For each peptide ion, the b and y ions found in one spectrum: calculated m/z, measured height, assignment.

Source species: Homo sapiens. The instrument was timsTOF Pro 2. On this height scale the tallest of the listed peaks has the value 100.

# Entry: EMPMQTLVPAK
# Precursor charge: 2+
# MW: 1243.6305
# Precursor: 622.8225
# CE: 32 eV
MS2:
261.09(87) b2
315.20(100) y3
358.14(73) b3
527.36(16) y5
628.40(31) y6
756.46(87) y7
887.50(72) y8
984.55(67) y9

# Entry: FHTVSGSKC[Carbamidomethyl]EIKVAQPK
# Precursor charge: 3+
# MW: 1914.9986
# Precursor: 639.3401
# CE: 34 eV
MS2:
285.13(58) b2
386.18(16) b3
392.26(16) y7(2+)
536.79(16) y9(2+)
542.33(16) y5
623.80(42) b11(2+)
670.42(34) y6
672.87(56) y12(2+)
716.38(69) y13(2+)
765.92(100) y14(2+)
783.51(16) y7
816.44(50) y15(2+)
844.43(16) b8
912.55(63) y8
1072.58(53) y9
1344.73(21) y12

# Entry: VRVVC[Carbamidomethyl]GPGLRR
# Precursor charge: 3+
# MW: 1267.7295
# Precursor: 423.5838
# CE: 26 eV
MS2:
256.18(29) b2
299.69(54) y5(2+)
328.20(24) y6(2+)
336.19(25) b6(2+)
355.25(36) b3
408.22(74) y7(2+)
413.22(48) b8(2+)
444.30(21) y3
454.31(69) b4
457.75(46) y8(2+)
501.33(58) y4
507.29(76) y9(2+)
547.82(25) b10(2+)
614.34(34) b5
655.40(24) y6
671.37(100) b6
815.43(51) y7
825.44(20) b8

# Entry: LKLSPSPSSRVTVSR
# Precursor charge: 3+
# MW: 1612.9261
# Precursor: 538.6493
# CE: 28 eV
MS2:
270.18(21) b5(2+)
355.27(28) b3
442.30(6) b4
494.78(6) y9(2+)
538.30(13) y10(2+)
586.82(52) y11(2+)
630.34(76) y12(2+)
686.88(100) y13(2+)
720.41(14) b14(2+)
750.93(15) y14(2+)
988.55(14) y9

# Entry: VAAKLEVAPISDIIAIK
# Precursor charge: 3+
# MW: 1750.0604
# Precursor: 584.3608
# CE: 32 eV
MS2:
260.20(44) y2
331.23(36) y3
436.78(44) y8(2+)
483.33(33) b5
485.30(36) y9(2+)
540.33(73) b11(2+)
557.40(9) y5
612.37(100) b6
672.43(26) y6
711.44(37) b7
759.46(44) y7
782.48(51) b8
872.55(18) y8
969.60(21) y9

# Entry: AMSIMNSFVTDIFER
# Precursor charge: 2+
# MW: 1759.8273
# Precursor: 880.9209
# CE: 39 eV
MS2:
304.16(21) y2
451.23(34) y3
564.31(50) y4
648.28(82) b6
679.34(100) y5
780.39(18) y6
882.38(56) b8
1082.50(40) b10
1471.72(38) y12
1558.76(11) y13

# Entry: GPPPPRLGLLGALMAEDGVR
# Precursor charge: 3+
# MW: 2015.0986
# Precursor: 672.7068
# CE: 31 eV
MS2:
252.13(90) b3
389.18(22) y7(2+)
446.24(78) y4
563.84(100) b12(2+)
646.32(22) y6
777.36(17) y7
882.99(20) y17(2+)
931.52(90) y18(2+)
998.61(42) b10
1055.64(42) b11
1239.76(36) b13

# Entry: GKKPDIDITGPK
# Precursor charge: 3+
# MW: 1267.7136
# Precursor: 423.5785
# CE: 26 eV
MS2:
244.17(54) y2
301.19(87) y3
314.22(87) b3
377.71(36) b7(2+)
402.23(88) y4
411.27(68) b4
515.32(100) y5
526.30(14) b5
542.31(38) y10(2+)
606.35(55) y11(2+)
630.35(14) y6
639.38(28) b6
743.43(97) y7
754.41(34) b7
858.46(14) y8
955.51(13) y9

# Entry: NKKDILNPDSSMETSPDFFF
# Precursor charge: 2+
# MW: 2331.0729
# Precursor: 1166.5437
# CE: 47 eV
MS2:
599.35(16) b5
672.30(16) y5
712.44(87) b6
826.48(57) b7
923.53(100) b8
1038.56(43) b9
1294.53(39) y11
1343.66(64) b12
1506.61(93) y13

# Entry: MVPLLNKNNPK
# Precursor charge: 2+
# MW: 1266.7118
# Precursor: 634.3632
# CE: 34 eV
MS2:
472.25(82) y4
600.35(42) y5
714.39(20) y6
827.47(100) y7
940.56(32) y8
1037.61(22) y9

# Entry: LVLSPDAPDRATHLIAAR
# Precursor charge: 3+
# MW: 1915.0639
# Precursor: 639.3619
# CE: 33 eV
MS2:
430.28(24) y4
504.81(46) y9(2+)
543.36(27) y5
610.85(51) y11(2+)
646.37(81) y12(2+)
703.88(36) y13(2+)
743.90(26) b14(2+)
752.40(37) y14(2+)
795.92(100) y15(2+)
852.46(57) y16(2+)
852.51(31) y8
902.00(74) y17(2+)
908.47(59) b9

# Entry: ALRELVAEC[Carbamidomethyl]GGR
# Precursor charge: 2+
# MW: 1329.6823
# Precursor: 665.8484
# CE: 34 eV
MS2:
341.23(100) b3
449.19(70) y4
470.27(41) b4
578.24(93) y5
583.36(98) b5
649.27(46) y6
682.42(39) b6
748.34(63) y7
753.46(74) b7
990.47(67) y9
1156.58(65) b11

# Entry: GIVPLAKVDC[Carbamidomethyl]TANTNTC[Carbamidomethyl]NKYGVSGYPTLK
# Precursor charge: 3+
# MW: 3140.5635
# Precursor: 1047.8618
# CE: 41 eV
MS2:
458.30(100) y4
908.44(48) b17(2+)
1182.53(44) y21(2+)
1189.09(100) b22(2+)
1261.11(100) b24(2+)
1331.63(58) y24(2+)
1342.64(56) b25(2+)
1486.74(27) y13